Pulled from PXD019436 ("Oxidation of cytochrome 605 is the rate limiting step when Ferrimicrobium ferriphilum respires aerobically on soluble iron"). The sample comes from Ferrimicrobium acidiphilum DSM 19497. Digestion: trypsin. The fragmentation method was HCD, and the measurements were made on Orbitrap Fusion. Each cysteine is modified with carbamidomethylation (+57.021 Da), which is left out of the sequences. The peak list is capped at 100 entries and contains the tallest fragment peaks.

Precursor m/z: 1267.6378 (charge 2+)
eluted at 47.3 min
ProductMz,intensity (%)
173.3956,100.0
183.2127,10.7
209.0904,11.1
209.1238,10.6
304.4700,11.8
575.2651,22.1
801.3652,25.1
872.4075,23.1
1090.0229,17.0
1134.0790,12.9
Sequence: VQATLIDGVVGYEFGIAPEPTTEQ
Match confidence: toss-up
Ion assignments:
y7: 801.37
y8: 872.41
y5: 575.27